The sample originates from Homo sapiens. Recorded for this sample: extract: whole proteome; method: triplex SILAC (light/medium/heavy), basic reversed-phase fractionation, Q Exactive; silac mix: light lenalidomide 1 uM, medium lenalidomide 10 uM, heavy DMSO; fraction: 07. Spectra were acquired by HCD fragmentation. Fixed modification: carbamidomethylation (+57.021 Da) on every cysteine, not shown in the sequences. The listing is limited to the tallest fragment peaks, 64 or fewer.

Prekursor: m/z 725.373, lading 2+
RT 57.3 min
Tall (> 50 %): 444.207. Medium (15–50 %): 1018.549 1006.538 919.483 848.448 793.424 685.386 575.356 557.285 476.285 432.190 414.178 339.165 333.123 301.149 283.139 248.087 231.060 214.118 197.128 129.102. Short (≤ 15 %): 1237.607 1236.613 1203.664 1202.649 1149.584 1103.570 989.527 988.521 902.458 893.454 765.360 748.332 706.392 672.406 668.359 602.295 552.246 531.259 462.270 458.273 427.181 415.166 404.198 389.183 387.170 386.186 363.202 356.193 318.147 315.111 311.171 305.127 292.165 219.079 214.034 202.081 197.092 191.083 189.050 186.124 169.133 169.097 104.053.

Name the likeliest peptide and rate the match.
#1 VNSMVAYKIPVND (prob. 0.99)

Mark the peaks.
104.05  imm. M
169.13  int(PV-CO)
186.12  a2
191.08  int(SM-CO)
197.09  b2-NH3
197.13  int(PV)
202.08  int(NS)
214.12  b2
219.08  int(SM)
231.06  y2-NH3
248.09  y2
283.14  b3-H2O
292.17  int(YK)
301.15  b3
311.17  int(PVN)
315.11  int(NSM-H2O)
318.15  int(SMV)
333.12  int(NSM)
363.20  int(AYK)
389.18  int(SMVA)
404.20  a4
414.18  b4-H2O
415.17  b4-NH3
427.18  y4-NH3
432.19  b4
444.21  y4
462.27  int(VAYK)
476.29  int(AYKI)
531.26  b5
557.29  y5
602.30  b6
668.36  y6-NH3
685.39  y6
748.33  b7-NH3
765.36  b7
848.45  y7
893.45  b8
902.46  y8-NH3
919.48  y8
988.52  b9-H2O
1006.54  b9
1018.55  y9
1149.58  y10
1202.65  b11
1236.61  y11

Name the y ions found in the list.
y2, y4, y5, y6, y7, y8, y9, y10 and y11.

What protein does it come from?
Mitotic spindle assembly checkpoint protein MAD2A (MAD2L1, Q13257), residues 193 to 205.

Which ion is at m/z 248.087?
You are looking at y2 at m/z 248.087, which corresponds to the last 2 residues (ND), charge 1+.